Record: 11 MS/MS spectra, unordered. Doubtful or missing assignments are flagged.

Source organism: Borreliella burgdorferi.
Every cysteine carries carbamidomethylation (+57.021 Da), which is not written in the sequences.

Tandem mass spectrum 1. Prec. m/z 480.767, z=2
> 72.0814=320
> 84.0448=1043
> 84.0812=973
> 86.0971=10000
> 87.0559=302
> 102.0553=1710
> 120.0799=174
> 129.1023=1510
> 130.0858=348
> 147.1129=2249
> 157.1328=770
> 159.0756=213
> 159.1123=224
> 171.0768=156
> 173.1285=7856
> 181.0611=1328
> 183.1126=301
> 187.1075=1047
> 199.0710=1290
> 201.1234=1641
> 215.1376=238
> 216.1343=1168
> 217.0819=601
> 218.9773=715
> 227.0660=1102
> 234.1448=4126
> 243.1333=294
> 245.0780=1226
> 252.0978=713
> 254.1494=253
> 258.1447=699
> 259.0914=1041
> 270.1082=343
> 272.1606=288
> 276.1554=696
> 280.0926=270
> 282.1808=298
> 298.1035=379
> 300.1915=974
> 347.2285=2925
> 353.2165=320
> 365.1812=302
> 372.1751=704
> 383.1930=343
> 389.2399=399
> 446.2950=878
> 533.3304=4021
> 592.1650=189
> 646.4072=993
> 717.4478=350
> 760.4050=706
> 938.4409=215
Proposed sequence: SLLANN(+0.98)ISK
Confidence in the match: 0.55
Other contenders: SLLAN(+0.98)NISK (prob. 0.35)
Positional isomers that this scan does not fully resolve.
Interpreted peaks (top candidate): 86.0971 imm(L/I), 173.1285 a2, 234.1448 y2, 347.2285 y3, 147.1129 y1, 201.1234 b2, 129.1023 y1-H2O, 216.1343 y2-H2O, 84.0812 imm(K-NH3), 130.0858 y1-NH3, 87.0559 imm(N), 183.1126 b2-H2O

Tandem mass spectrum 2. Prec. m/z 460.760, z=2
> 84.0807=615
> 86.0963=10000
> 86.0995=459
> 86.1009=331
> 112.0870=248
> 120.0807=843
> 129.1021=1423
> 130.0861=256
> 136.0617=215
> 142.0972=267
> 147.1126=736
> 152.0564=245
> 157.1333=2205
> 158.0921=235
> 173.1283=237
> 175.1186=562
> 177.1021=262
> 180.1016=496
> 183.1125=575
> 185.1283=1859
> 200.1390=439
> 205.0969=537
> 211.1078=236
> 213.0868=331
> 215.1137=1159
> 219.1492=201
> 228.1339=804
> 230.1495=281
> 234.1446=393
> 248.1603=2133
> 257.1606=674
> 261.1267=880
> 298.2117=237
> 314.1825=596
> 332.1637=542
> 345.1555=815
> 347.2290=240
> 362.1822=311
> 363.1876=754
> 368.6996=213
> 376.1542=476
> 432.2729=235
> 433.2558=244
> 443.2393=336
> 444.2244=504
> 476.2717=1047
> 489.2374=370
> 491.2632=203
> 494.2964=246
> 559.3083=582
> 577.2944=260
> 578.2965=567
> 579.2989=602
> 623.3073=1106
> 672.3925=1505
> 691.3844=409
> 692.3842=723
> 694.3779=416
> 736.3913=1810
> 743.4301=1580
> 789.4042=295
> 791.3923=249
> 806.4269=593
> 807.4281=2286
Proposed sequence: IALM(+15.99)IDTK
Confidence in the match: 0.99
Interpreted peaks: 86.0963 imm(L/I), 807.4281 y7, 157.1333 a2, 248.1603 y2, 185.1283 b2, 736.3913 y6, 743.4301 y7-CH4SO, 672.3925 y6-CH4SO, 129.1021 y1-H2O, 623.3073 y5, 476.2717 y4, 261.1267 internal-LM(+15.99), 363.1876 y3, 147.1126 y1, 84.0807 imm(K-NH3), 559.3083 y5-CH4SO, 332.1637 internal-ALM(+15.99), 376.1542 internal-M(+15.99)ID, 489.2374 internal-LM(+15.99)ID, 230.1495 y2-H2O, 130.0861 y1-NH3, 298.2117 b3, 368.6996 y6(2+)

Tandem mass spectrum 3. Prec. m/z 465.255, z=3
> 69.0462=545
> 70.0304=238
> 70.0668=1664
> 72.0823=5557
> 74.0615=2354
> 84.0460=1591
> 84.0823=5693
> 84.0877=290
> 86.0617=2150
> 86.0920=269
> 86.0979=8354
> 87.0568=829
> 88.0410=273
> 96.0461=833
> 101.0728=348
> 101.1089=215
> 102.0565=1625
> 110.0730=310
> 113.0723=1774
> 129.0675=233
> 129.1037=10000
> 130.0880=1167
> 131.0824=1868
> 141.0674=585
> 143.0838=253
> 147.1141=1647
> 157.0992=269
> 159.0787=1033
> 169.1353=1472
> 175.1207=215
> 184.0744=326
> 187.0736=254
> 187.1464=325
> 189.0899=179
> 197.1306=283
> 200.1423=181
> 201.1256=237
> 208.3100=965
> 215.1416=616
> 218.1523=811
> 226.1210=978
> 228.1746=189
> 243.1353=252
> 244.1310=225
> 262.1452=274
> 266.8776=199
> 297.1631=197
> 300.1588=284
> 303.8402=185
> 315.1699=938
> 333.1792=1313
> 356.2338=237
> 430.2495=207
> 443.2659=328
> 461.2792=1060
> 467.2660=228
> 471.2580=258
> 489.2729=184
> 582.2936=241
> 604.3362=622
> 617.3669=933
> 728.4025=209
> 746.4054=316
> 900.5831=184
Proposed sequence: WIN(+0.98)LNKYKN(+0.98)AK
Confidence in the match: 0.60
Other contenders: WINLN(+0.98)KYKN(+0.98)AK (prob. 0.40)
Positional isomers that this scan does not fully resolve.
Interpreted peaks (top candidate): 129.1037 y1-H2O, 86.0979 imm(L/I), 84.0823 imm(K-NH3), 74.0615 y1(2+), 147.1141 y1, 333.1792 y3, 130.0880 y1-NH3, 461.2792 y4, 315.1699 y3-H2O, 87.0568 imm(N), 218.1523 y2, 604.3362 y10(2+), 443.2659 y4-H2O, 471.2580 internal-N(+0.98)LNK, 201.1256 y2-NH3, 356.2338 internal-LNK, 467.2660 b7(2+), 101.1089 imm(K), 200.1423 y2-H2O

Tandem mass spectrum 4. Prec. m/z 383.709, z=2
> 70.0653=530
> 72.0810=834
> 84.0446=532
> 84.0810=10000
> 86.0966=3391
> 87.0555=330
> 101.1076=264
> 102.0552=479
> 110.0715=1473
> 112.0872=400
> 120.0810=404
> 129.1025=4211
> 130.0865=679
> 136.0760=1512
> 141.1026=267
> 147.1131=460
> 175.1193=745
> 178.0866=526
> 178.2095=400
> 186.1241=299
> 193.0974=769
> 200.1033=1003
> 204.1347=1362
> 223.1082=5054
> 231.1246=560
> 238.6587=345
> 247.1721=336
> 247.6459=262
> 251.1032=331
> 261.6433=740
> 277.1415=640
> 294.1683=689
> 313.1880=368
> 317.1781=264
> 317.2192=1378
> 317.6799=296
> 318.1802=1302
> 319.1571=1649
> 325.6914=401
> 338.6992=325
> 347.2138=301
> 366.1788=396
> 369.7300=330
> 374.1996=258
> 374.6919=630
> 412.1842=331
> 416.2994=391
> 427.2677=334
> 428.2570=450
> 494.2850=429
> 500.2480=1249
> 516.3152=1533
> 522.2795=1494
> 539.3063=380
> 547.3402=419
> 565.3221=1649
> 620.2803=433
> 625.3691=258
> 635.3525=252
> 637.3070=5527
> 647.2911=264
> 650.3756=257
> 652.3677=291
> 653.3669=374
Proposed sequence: unassigned

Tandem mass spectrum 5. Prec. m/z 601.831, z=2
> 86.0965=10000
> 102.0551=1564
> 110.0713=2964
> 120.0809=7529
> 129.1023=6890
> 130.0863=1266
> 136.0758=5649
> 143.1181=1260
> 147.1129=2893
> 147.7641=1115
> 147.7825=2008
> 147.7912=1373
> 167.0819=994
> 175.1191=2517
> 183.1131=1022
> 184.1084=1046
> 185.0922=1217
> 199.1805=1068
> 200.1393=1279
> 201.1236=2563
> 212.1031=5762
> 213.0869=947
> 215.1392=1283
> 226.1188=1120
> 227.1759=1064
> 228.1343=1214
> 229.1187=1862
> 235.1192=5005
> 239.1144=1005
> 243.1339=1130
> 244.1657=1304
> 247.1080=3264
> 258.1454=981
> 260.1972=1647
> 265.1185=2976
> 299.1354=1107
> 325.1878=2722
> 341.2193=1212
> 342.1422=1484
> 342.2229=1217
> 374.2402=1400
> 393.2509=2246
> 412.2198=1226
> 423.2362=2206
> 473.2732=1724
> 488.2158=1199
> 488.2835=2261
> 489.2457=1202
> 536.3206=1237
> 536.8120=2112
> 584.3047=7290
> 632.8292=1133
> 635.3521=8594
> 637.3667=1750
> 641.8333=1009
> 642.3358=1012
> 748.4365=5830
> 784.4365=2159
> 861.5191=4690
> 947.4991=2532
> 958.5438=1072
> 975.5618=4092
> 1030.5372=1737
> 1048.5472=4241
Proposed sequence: (+42.01)-SPNLIFNNLK via the M+1 peak
Confidence in the match: 0.90
Interpreted peaks: 86.0965 imm(L/I), 635.3521 y5, 120.0809 imm(F), 129.1023 y1-H2O, 748.4365 y6, 861.5191 y7, 975.5618 y8, 147.1129 y1, 325.1878 internal-PNL, 488.2835 y4, 536.8120 y9(2+), 260.1972 y2, 102.0551 a1, 374.2402 y3, 130.0863 y1-NH3, 341.2193 internal-NLI, 489.2457 internal-IFNN, 958.5438 y8-NH3

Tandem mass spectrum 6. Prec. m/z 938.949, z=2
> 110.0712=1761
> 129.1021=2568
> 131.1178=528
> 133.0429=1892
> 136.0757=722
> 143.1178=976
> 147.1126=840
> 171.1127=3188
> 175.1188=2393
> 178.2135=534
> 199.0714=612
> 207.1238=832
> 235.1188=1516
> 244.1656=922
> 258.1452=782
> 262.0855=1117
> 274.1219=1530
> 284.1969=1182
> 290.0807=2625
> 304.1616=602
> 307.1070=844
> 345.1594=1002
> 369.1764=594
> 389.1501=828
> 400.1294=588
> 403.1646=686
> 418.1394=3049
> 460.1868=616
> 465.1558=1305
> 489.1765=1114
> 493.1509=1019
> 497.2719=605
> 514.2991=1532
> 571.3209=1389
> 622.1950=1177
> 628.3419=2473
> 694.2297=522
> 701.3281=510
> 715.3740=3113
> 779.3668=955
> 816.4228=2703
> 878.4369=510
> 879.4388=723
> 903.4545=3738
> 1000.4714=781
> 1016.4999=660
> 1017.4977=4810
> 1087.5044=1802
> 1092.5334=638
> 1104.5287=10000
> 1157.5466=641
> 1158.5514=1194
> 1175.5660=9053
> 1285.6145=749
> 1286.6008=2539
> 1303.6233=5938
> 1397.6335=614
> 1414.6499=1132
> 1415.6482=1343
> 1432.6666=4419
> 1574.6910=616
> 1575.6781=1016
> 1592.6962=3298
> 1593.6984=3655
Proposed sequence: VAICEQASNSTSGGPLER via the M+1 peak
Confidence in the match: 0.99
Interpreted peaks: 1104.5287 y11, 1175.5660 y12, 1303.6233 y13, 1017.4977 y10, 1432.6666 y14, 903.4545 y9, 1593.6984 y15 13C, 1592.6962 y15, 171.1127 b2, 715.3740 y7, 418.1394 internal-CEQ, 816.4228 y8, 290.0807 internal-CE, 1286.6008 y13-NH3, 628.3419 y6, 175.1188 y1, 133.0429 imm(C(cam)), 1087.5044 y11-NH3, 514.2991 y4, 274.1219 internal-IC, 571.3209 y5, 1415.6482 y14-NH3, 1158.5514 y12-H2O 13C, 284.1969 b3, 1414.6499 y14-H2O, 262.0855 internal-CE-CO, 489.1765 internal-CEQA, 1575.6781 y15-NH3, 345.1594 internal-AIC, 143.1178 a2, 1000.4714 y10-NH3, 1285.6145 y13-H2O, 403.1646 internal-ICE, 1157.5466 y12-H2O, 1574.6910 y15-H2O, 497.2719 y4-NH3, 304.1616 y2, 400.1294 internal-CEQ-H2O, 701.3281 b6

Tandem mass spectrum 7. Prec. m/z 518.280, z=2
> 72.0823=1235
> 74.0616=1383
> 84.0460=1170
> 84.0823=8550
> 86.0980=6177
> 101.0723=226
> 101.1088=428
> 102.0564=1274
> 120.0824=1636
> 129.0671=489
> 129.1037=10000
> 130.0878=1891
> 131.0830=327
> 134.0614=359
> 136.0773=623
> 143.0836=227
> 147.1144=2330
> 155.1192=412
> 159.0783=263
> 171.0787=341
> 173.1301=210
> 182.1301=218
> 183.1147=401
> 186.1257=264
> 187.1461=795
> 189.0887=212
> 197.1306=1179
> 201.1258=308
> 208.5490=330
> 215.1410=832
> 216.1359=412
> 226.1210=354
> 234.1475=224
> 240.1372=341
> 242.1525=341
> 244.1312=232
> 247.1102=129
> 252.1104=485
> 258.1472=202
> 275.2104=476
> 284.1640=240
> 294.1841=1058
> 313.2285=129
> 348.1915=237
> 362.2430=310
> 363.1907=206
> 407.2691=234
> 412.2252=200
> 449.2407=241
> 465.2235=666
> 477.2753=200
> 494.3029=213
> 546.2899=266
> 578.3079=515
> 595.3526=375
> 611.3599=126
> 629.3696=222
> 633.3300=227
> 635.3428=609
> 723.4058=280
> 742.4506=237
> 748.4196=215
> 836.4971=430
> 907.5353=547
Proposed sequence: no peptide assigned

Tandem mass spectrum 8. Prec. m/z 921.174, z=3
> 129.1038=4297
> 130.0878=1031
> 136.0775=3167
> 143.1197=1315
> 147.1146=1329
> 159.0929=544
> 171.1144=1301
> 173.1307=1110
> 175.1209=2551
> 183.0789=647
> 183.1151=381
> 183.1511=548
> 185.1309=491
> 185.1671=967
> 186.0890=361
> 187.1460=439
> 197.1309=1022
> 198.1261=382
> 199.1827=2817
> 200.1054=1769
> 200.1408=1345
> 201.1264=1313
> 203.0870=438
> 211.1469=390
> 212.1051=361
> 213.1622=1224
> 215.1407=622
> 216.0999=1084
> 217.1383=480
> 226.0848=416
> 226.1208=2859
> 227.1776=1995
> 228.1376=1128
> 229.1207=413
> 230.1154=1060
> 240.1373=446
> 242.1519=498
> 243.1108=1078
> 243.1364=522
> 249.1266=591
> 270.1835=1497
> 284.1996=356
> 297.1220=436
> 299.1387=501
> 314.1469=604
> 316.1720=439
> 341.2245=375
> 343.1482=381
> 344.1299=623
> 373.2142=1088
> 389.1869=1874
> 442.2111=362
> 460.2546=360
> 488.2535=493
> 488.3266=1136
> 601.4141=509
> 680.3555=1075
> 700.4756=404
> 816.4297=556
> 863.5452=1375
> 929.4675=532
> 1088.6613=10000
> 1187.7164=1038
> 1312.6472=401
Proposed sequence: unassigned

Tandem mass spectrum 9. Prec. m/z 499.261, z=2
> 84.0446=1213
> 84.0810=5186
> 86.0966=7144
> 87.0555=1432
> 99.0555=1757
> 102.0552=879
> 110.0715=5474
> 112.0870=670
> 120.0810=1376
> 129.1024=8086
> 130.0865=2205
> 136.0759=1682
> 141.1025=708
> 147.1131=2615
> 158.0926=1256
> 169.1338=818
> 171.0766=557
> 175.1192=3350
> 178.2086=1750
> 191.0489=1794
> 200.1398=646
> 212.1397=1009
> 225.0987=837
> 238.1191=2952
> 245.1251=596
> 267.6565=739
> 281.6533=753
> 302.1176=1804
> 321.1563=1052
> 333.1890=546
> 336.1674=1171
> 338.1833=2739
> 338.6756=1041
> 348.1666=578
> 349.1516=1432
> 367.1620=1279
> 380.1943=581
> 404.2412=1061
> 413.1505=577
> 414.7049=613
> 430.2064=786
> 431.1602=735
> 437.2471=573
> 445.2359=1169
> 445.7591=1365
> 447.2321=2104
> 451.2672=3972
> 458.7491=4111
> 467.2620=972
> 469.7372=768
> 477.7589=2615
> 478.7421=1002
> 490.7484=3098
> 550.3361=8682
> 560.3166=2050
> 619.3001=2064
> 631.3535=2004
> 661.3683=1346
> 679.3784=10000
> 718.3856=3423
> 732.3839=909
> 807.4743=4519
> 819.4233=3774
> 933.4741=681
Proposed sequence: (+42.01)-M(+15.99)KEVIYR via the M+1 peak
Confidence in the match: 0.90
Interpreted peaks: 679.3784 y5, 550.3361 y4, 86.0966 imm(L/I), 84.0810 imm(K-NH3), 807.4743 y6, 451.2672 y3, 175.1192 y1, 338.1833 y2, 136.0759 imm(Y), 661.3683 y5-H2O, 158.0926 y1-NH3, 84.0446 imm(E-H2O), 404.2412 y6(2+), 321.1563 y2-NH3, 102.0552 imm(E), 112.0870 imm(R-NH3)

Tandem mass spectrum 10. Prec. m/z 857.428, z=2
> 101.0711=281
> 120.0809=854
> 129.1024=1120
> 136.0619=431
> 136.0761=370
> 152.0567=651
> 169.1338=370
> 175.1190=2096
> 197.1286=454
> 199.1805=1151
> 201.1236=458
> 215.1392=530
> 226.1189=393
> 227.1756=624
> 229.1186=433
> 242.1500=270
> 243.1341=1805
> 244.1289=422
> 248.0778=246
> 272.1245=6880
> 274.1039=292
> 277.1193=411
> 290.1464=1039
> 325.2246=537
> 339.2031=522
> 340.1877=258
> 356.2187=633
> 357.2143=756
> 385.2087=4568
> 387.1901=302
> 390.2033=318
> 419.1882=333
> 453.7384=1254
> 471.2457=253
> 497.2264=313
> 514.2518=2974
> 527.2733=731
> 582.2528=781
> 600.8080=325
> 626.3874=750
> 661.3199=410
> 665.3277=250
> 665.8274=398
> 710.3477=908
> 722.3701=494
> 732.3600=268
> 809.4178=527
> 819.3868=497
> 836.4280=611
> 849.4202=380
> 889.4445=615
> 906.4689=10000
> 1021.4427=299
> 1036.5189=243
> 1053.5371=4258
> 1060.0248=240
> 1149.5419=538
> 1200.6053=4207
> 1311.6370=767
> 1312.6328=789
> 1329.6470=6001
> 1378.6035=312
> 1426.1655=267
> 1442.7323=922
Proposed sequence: (+42.01)-DLIEFFPVKYEDR via the M+1 peak
Confidence in the match: 0.99
Interpreted peaks: 906.4689 y7, 1329.6470 y10, 1053.5371 y8, 1200.6053 y9, 175.1190 y1, 243.1341 a2, 453.7384 y7(2+), 199.1805 internal-LI-CO, 290.1464 y2, 1442.7323 y11, 710.3477 y5, 120.0809 imm(F), 1312.6328 y10-NH3, 582.2528 y4, 1311.6370 y10-H2O, 527.2733 y8(2+), 356.2187 a3, 227.1756 internal-LI, 889.4445 y7-NH3, 325.2246 internal-PVK, 809.4178 y6, 197.1286 internal-PV, 277.1193 internal-EF, 665.8274 y10(2+) 13C, 169.1338 internal-PV-CO, 136.0761 imm(Y), 419.1882 y3, 600.8080 y9(2+), 390.2033 internal-IEF, 732.3600 internal-PVKYED, 665.3277 y10(2+), 1036.5189 y8-NH3

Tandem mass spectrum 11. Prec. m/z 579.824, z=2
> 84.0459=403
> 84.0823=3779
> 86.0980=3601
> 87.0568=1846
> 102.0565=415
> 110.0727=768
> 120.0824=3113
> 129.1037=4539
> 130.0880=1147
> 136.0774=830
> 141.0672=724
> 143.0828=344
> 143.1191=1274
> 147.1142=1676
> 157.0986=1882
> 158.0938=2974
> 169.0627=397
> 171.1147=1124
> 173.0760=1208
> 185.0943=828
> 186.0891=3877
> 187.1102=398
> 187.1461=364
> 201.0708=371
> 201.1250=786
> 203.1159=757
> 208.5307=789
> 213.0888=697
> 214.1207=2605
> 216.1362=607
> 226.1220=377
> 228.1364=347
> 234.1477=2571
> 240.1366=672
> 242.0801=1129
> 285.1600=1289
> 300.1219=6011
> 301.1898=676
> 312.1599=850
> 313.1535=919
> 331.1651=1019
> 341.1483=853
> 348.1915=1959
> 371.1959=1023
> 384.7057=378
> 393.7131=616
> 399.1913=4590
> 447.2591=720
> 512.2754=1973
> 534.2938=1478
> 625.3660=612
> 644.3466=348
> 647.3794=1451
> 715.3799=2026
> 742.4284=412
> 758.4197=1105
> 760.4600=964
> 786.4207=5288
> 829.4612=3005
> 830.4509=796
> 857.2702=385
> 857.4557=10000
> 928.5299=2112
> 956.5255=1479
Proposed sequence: (+42.01)-KNNILSISN(+0.98)L
Confidence in the match: 0.98
Interpreted peaks: 857.4557 y8-NH3, 399.1913 b3, 84.0823 imm(K-NH3), 86.0980 imm(L/I), 512.2754 b4, 348.1915 b6-NH3(2+), 87.0568 imm(N), 534.2938 y5, 647.3794 y6, 285.1600 b2, 143.1191 a1, 171.1147 b1, 371.1959 a3, 760.4600 y7, 447.2591 y4, 625.3660 b5, 742.4284 y7-H2O